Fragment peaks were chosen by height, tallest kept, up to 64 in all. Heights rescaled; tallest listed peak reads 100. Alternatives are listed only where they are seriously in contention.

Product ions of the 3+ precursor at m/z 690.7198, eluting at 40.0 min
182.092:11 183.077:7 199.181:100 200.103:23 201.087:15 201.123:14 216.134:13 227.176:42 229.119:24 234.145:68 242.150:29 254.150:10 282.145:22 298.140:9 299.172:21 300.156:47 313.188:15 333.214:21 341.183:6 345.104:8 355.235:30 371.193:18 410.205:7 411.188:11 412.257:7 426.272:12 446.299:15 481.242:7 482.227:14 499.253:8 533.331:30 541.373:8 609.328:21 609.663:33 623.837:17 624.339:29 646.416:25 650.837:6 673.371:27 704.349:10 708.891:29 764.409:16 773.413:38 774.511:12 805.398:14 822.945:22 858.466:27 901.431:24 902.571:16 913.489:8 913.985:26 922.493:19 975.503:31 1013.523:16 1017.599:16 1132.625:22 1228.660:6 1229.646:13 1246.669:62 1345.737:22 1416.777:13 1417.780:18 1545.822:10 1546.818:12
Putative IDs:
  ILQAVEAVNDDQKLSLVSK - near certain
Precursor mass error: +0.4 ppm
Matched intensity: 79%
Bond coverage: 16 of 18
From protein: UDP-glucose 6-dehydrogenase (CT1177, Q8KD77)
Species: Chlorobaculum tepidum
Measured neutral mass: 2069.138 Da
Order not fixed by the main ion series: S18-K19
Fragment annotation: int EA-H2O (183.077) | a2 (199.181) | int QA (200.103) | int EA (201.087) | int LS (201.123) | y2-H2O (216.134) | b2 (227.176) | int VE (229.119) | y2 (234.145) | int LQ (242.150) | int AVE-H2O (282.145) | int QAV (299.172) | int AVE (300.156) | int LQA (313.188) | y3 (333.214) | int NDD (345.104) | b3 (355.235) | int AVEA (371.193) | int LQAV (412.257) | b4 (426.272) | y4 (446.299) | y5 (533.331) | y11^2+ (623.837) | y6 (646.416) | y12^2+ (673.371) | y13^2+ (708.891) | y14-H2O^2+ (764.409) | y14^2+ (773.413) | y7 (774.511) | y15^2+ (822.945) | y16^2+ (858.466) | y8 (902.571) | y17-H2O^2+ (913.489) | y17-NH3^2+ (913.985) | y17^2+ (922.493) | y9 (1017.599) | y10 (1132.625) | y11-H2O (1228.660) | y11-NH3 (1229.646) | y11 (1246.669) | y12 (1345.737) | y13 (1416.777) | y13 iso1 (1417.780) | y14 (1545.822) | y14 iso1 (1546.818)

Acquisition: This one is from Chlorobaculum tepidum TLS. Conditions of this sample: material: extracellular sulfur globules; time: 20 hours post incubation. Protease used: trypsin. How were the ions fragmented? By HCD.